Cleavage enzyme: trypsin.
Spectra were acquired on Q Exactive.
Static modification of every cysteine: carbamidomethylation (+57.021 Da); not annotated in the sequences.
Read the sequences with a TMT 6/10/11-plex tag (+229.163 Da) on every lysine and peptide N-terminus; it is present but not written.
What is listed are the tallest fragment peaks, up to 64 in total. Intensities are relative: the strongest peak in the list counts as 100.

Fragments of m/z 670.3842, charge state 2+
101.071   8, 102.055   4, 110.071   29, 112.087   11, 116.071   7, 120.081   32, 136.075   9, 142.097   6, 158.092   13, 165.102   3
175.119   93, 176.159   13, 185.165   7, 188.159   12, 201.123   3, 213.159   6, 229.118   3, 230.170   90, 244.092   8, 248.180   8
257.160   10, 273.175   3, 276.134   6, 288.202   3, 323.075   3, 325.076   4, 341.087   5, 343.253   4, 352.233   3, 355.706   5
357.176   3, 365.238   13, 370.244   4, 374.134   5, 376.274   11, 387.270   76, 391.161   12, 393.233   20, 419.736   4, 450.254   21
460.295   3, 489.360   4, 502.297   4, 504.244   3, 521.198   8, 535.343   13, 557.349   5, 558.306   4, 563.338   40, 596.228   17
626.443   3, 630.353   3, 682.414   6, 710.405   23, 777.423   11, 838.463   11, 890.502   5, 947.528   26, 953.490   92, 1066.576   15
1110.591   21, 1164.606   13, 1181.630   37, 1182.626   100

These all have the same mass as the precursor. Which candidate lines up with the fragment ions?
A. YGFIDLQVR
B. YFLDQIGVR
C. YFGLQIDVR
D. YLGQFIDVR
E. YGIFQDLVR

The peptide is YGIFQDLVR (E).

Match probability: 99%
Peak assignments:
| m/z | ion |
|---|---|
| 101.07 | imm(Q) |
| 112.09 | imm(R-NH3) |
| 120.08 | imm(F) |
| 136.08 | imm(Y) |
| 158.09 | y1-NH3 |
| 175.12 | y1 |
| 185.17 | internal LV-CO |
| 201.12 | internal DL-CO |
| 213.16 | internal LV |
| 229.12 | internal DL |
| 230.17 | cleaved tag |
| 244.09 | internal QD |
| 257.16 | y2-NH3 |
| 276.13 | internal FQ |
| 357.18 | internal QDL |
| 365.24 | a1 |
| 370.24 | y3-NH3 |
| 387.27 | y3 |
| 391.16 | internal FQD |
| 393.23 | b1 |
| 450.25 | b2 |
| 502.30 | y4 |
| 504.24 | internal IFQD |
| 535.34 | a3 |
| 563.34 | b3 |
| 630.35 | y5 |
| 682.41 | a4 |
| 710.41 | b4 |
| 777.42 | y6 |
| 838.46 | b5 |
| 890.50 | y7 |
| 947.53 | y8 |
| 953.49 | b6 |
| 1066.58 | b7 |